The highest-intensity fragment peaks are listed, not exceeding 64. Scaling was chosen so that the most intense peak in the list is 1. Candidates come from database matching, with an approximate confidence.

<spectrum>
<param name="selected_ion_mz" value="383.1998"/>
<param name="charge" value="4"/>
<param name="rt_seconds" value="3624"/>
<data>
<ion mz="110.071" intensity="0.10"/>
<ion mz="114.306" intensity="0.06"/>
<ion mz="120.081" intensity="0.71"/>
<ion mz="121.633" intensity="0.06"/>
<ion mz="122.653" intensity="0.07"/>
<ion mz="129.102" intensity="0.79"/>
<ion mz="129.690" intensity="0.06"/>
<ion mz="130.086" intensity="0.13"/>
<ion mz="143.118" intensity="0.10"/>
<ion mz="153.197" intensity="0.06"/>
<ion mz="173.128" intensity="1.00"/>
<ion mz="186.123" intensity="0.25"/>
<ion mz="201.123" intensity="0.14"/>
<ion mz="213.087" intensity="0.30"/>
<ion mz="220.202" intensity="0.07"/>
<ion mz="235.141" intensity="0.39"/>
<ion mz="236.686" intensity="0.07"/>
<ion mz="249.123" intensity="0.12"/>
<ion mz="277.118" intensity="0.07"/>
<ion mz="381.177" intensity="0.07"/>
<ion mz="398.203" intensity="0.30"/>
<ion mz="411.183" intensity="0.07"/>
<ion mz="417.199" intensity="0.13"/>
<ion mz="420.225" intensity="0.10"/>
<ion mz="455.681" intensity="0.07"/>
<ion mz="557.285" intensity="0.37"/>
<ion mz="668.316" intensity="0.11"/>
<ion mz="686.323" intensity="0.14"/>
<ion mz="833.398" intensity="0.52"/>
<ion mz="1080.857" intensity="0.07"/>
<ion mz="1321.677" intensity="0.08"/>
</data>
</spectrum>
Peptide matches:
1. GKPDVSIFEHC[Carbamidomethyl]LK, probability 99%
PTMs: carbamidomethylation on C11
Calculated monoisotopic mass: 1528.7708 Da
Matched intensity: 82%
Bonds covered: 6 of 12
Measured neutral mass: 1528.770 Da
Residues whose order the peaks leave open: G1-K2, P3-D4, V5-I7, C11-K13
Fragment annotation: 173.128 SI-CO internal, 129.102 y1-H2O, 120.081 F immonium, 833.398 y6, 557.285 y4, 213.087 PD internal, 398.203 b4, 186.123 b2, 686.323 y5, 201.123 SI internal, 130.086 y1-NH3, 417.199 y6^2, 249.123 FE-CO internal, 668.316 y5-H2O, 110.071 H immonium, 420.225 y3, 411.183 HC[Carbamidomethyl]L internal, 277.118 FE internal, 381.177 b4-NH3

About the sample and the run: Organisms in this study: Escherichia coli and Bacillus subtilis subsp. subtilis 6051-HGW. Conditions of this sample: strain: ATCC 6051; material: cells; medium: Bacillus minimal medium with glucose; treatment: glucose-2-13C labeling; dose: 0% 13C2 glucose (natural abundance). Peptides were produced with trypsin as the protease. Fragmentation by HCD; spectra measured on Q Exactive Plus.